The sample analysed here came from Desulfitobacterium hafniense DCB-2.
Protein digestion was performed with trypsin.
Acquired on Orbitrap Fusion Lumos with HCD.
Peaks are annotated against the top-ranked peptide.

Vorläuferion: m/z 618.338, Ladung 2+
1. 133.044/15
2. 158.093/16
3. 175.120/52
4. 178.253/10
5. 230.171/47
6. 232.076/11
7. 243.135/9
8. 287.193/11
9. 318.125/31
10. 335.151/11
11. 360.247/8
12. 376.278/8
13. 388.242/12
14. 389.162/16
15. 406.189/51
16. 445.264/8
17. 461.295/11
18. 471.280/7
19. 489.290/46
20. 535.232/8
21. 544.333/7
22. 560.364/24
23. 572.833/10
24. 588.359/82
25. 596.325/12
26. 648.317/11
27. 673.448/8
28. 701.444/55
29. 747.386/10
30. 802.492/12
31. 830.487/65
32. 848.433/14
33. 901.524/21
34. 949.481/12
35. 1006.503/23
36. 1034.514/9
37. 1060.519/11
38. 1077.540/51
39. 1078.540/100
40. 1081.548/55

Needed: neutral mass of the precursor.
1234.661 Da, calculated as (m/z − 1.00728) × 2.

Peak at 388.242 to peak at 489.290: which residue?
gap=101.048; residue=threonine (T); residue mass=101.048

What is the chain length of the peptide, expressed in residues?
9 residues.

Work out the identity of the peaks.
175.12 = y1 +R, 335.15 = y2 +C[Carbamidomethyl], 406.19 = y3 +A, 535.23 = y4 +E, 648.32 = y5 +L, 747.39 = y6 +V, 848.43 = y7 +T, 949.48 = y8 +T, 287.19 = b1 +[TMT6plex]-G, 388.24 = b2 +T, 489.29 = b3 +T, 588.36 = b4 +V, 701.44 = b5 +L, 830.49 = b6 +E, 901.52 = b7 +A, 158.09 = y1-NH3, 318.13 = y2-NH3, 389.16 = y3-NH3, 471.28 = b3-H2O, 360.25 = a2, 461.30 = a3, 560.36 = a4, 673.45 = a5, 802.49 = a6, 232.08 = int. AC[Carbamidomethyl], 243.14 = int. LE, 133.04 = imm(C(cam)), 230.17 = cleaved tag

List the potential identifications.
[TMT6plex]-GTTVLEAC[Carbamidomethyl]R
Confidence: firm, 99%

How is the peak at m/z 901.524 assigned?
The m/z 901.524 peak is b7, meaning the first 7 residues (GTTVLEA), charge 1+.

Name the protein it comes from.
4Fe-4S ferredoxin, iron-sulphur binding, conserved site (Dhaf_3777, B8FRN3), residues 18 to 26.